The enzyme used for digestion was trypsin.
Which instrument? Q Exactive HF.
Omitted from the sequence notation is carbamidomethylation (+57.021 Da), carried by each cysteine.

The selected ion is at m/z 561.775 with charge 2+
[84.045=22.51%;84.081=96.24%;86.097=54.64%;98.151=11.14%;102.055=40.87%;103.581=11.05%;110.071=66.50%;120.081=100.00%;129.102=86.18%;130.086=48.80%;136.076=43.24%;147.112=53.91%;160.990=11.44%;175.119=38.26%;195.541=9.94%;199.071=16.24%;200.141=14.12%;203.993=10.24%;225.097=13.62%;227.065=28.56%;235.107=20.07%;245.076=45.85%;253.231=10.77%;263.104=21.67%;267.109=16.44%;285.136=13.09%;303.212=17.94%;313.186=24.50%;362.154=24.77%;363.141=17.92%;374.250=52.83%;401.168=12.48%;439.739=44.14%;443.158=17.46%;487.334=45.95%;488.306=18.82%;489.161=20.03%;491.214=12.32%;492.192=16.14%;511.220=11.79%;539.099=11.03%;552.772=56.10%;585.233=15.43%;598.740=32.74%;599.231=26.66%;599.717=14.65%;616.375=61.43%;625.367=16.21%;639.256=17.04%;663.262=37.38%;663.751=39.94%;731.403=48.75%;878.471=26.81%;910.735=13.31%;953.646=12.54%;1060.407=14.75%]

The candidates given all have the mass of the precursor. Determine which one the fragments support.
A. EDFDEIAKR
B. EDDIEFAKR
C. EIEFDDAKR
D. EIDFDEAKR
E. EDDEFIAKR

A; EDFDEIAKR.

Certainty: secure
Labelled peaks:
- 84.045: imm E-H2O
- 84.081: imm K-NH3
- 86.097: imm L/I
- 102.055: a1
- 120.081: imm F
- 175.119: y1
- 200.141: internal AK
- 227.065: b2-H2O
- 235.107: internal DF-CO
- 245.076: b2
- 263.104: internal DF
- 303.212: y2
- 374.250: y3
- 439.739: y7^2
- 487.334: y4
- 489.161: b4-H2O
- 552.772: p-H2O^2
- 616.375: y5
- 731.403: y6
- 878.471: y7